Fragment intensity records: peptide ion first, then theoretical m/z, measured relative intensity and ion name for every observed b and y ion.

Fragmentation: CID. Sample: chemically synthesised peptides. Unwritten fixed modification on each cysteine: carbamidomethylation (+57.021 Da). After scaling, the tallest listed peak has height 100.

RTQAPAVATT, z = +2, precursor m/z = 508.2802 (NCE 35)
448.751 | 100 = b9²⁺
724.410 | 25 = b7
795.447 | 23 = b8
398.227 | 9 = b8²⁺
221.113 | 7 = y2
457.252 | 7 = b4
559.309 | 7 = y6
292.150 | 5 = y3
625.342 | 5 = b6
896.495 | 5 = b9
391.219 | 2 = y4

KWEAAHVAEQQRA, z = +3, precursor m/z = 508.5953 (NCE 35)
698.342 | 100 = y12²⁺
702.353 | 43 = y6
362.182 | 25 = b6²⁺
631.316 | 18 = y5
411.716 | 14 = b7²⁺
723.357 | 13 = b6
801.421 | 13 = y7
447.235 | 10 = b8²⁺
605.302 | 10 = y11²⁺
502.273 | 9 = y4
540.781 | 9 = y10²⁺
586.298 | 7 = b5
401.214 | 6 = y7²⁺
469.744 | 5 = y8²⁺
374.215 | 4 = y3
575.786 | 3 = b10²⁺
717.865 | 3 = b12²⁺
246.156 | 2 = y2
444.224 | 2 = b3
938.480 | 2 = y8
315.182 | 1 = b2
316.162 | 1 = y5²⁺
639.815 | 1 = b11²⁺

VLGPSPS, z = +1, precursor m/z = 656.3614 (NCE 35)
444.209 | 100 = y5
454.266 | 37 = b5
387.187 | 26 = y4
203.103 | 22 = y2
557.293 | 10 = y6
551.319 | 8 = b6
290.135 | 6 = y3
367.234 | 2 = b4

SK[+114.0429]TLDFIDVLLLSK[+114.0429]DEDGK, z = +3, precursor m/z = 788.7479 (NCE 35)
892.401 | 100 = y7
1005.485 | 71 = y8
1018.033 | 58 = y17²⁺
805.369 | 45 = y6
623.838 | 38 = b10²⁺
1118.569 | 38 = y9
780.438 | 36 = b13²⁺
563.231 | 33 = y5
723.378 | 33 = y12²⁺
736.922 | 32 = b12²⁺
779.920 | 30 = y13²⁺
806.404 | 30 = b6
1133.584 | 29 = b9
659.336 | 28 = b5
680.380 | 26 = b11²⁺
967.509 | 25 = y16²⁺
1034.515 | 25 = b8
567.295 | 24 = b9²⁺
1246.668 | 24 = b10
1081.055 | 22 = b17²⁺
330.177 | 20 = b2
665.864 | 20 = y11²⁺
1023.541 | 18 = b16²⁺
853.454 | 17 = y14²⁺
919.488 | 16 = b7
959.020 | 16 = b15²⁺
517.761 | 15 = b8²⁺
910.967 | 15 = y15²⁺
503.246 | 14 = y8²⁺
544.309 | 13 = b4
431.225 | 12 = b3
448.204 | 12 = y4
616.330 | 12 = y10²⁺
1109.566 | 12 = b18²⁺
559.788 | 11 = y9²⁺
1231.653 | 11 = y10
1359.752 | 11 = b11
901.507 | 10 = b14²⁺
319.161 | 7 = y3
446.704 | 7 = y7²⁺
460.248 | 6 = b7²⁺
403.188 | 5 = y6²⁺
1472.836 | 5 = b12
1445.748 | 4 = y12
272.658 | 2 = b4²⁺
282.119 | 2 = y5²⁺
1330.721 | 2 = y11
1559.868 | 2 = b13

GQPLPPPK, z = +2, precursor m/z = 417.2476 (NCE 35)
648.408 | 100 = y6
324.708 | 42 = y6²⁺
186.087 | 35 = b2
438.271 | 5 = y4
396.224 | 4 = b4

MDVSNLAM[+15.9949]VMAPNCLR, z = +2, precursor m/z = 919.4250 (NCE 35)
659.329 | 100 = y5
730.366 | 68 = y6
1179.521 | 61 = b11
1108.484 | 38 = b10
861.407 | 36 = y7
660.302 | 33 = b6
731.339 | 24 = b7
960.475 | 24 = y8
1178.548 | 18 = y10
977.443 | 16 = b9
1107.511 | 13 = y9
878.375 | 7 = b8
1405.675 | 5 = y12
703.341 | 3 = y12²⁺
746.857 | 3 = y13²⁺
796.391 | 3 = y14²⁺
1291.632 | 3 = y11
1663.731 | 3 = b15
448.234 | 1 = y3
853.905 | 1 = y15²⁺
1550.647 | 1 = b14